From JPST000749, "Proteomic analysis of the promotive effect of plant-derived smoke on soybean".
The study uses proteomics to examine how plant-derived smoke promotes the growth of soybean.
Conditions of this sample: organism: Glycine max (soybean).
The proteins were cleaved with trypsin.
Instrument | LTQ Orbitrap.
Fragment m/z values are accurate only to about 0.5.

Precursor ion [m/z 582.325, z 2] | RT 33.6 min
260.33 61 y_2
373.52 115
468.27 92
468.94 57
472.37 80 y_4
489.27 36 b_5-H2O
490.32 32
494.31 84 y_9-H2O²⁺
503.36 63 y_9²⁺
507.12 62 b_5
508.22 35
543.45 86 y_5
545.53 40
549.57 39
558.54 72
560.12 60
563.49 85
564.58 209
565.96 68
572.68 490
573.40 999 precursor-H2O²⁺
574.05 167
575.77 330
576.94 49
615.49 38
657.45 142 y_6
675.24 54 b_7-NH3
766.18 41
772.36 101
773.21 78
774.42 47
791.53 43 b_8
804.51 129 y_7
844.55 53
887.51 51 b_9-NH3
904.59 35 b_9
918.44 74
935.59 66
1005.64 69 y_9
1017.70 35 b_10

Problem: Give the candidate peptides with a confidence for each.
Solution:
1. TGSNFNAVILK 99%

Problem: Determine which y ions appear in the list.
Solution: y2, y4, y5, y6, y7 and y9.